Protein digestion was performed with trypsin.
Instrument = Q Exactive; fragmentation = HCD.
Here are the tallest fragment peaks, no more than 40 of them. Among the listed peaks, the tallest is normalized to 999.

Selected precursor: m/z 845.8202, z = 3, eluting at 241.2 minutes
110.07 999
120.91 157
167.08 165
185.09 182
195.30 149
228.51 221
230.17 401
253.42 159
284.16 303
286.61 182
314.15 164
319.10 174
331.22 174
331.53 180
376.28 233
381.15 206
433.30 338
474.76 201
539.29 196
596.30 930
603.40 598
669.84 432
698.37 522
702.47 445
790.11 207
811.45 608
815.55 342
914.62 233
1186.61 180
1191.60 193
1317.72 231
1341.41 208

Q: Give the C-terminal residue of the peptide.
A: The residue is lysine (K).

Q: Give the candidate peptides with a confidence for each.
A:
1. [TMT6plex]-TFYGLHQDFPSVVIVGLGK[TMT6plex] | very high

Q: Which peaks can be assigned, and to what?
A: 110.07 imm H | 167.08 internal PS-H2O | 185.09 internal PS | 230.17 cleaved tag | 284.16 internal PSV | 331.22 b1 | 376.28 y1 | 381.15 internal HQD | 433.30 y2 | 474.76 b6^2+ | 596.30 b8^2+ | 603.40 y4 | 669.84 b9^2+ | 698.37 b4 | 702.47 y5 | 811.45 b5 | 815.55 y6 | 914.62 y7 | 1191.60 b8

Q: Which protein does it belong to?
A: Cytosol aminopeptidase (LAP3, G1SFP0), residues 85 to 103.

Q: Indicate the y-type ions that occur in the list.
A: y1, y2, y4, y5, y6 and y7.